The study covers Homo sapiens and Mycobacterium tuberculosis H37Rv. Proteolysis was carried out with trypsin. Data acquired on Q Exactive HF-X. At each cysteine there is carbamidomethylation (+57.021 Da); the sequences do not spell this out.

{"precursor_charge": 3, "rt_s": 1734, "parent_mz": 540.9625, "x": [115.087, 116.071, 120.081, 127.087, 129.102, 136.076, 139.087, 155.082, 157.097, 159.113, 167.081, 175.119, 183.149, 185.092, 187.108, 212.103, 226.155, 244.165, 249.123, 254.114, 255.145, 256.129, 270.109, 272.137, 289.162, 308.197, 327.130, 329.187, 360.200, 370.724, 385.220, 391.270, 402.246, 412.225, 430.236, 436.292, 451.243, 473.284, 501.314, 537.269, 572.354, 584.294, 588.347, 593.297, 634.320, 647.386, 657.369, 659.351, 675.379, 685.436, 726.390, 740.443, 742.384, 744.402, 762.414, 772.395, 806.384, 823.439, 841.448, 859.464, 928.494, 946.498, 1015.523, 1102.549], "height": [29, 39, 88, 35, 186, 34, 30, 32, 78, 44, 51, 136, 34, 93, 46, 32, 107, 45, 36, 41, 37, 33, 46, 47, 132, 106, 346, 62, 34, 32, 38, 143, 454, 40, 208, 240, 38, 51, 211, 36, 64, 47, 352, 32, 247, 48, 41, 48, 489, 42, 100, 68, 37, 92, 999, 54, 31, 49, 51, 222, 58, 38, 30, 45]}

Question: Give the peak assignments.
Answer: 157.10 is int PS-CO, 159.11 is int SV-CO, 167.08 is int PS-H2O, 175.12 is y1+, 185.09 is int PS, 187.11 is int SV, 212.10 is int PGG, 226.16 is b2+, 272.14 is y2-NH3+, 289.16 is y2+, 308.20 is int PPL, 327.13 is int PGGD, 329.19 is y6-H2O++, 385.22 is y3-NH3+, 402.25 is y3+, 430.24 is b9++, 436.29 is b4+, 501.31 is y4+, 537.27 is int PLPGGD, 572.35 is b6-H2O+, 584.29 is y12-H2O++, 588.35 is y5+, 593.30 is y12++, 647.39 is b7+, 657.37 is y6-H2O+, 675.38 is y6+, 744.40 is b8-H2O+, 762.41 is b8+, 859.46 is b9+, 928.49 is b10-H2O+, 946.50 is b10+, 1015.52 is b11-H2O+, 1102.55 is b12-H2O+

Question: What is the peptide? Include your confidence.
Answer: {"KPPLPGGDPSSSVLNR": "99%"}
Probable co-eluting peptide: GPDQLVIGQR, charge 2, m/z 541.80; its peaks: 155.08 is b2+, 270.11 is b3+, 360.20 is y3+, 473.28 is y4+, 685.44 is y6+